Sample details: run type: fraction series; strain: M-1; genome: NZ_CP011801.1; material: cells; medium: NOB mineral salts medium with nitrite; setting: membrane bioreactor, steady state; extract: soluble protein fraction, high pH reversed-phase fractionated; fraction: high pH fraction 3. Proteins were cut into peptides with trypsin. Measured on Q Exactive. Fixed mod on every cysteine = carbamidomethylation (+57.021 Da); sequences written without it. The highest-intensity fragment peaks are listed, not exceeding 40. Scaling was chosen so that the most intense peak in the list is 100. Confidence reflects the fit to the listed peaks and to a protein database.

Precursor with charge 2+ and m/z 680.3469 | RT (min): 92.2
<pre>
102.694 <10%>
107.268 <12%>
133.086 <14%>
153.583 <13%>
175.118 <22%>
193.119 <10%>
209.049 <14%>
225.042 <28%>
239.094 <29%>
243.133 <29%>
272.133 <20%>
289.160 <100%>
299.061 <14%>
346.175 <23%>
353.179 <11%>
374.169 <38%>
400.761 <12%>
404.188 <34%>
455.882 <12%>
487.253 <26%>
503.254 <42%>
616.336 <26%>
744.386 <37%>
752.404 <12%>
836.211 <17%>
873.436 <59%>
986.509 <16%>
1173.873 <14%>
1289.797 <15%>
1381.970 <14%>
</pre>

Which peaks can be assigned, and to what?
175.118	y(1) +R
289.160	y(2) +N
404.188	y(3) +D
503.254	y(4) +V
616.336	y(5) +L
873.436	y(7) +EQ
374.169	b(3) +[Gln->pyro-Glu]-QYV
487.253	b(4) +I
272.133	y(2)-NH3
346.175	a(3)
243.133	internal-IE

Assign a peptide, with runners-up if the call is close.
[Gln->pyro-Glu]-QYVIEQLVDNR (prob. 0.99)

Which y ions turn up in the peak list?
y1, y2, y3, y4, y5 and y7.

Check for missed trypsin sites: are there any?
Missed cleavages: none.

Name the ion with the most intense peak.
The peak at m/z 289.160 is y(2): the last 2 residues (NR), charge 1+.

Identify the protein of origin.
Putative Peptidyl-prolyl cis-trans isomerase D (NITMOv2_0866, A0A0K2G8J9), residues 83 to 93.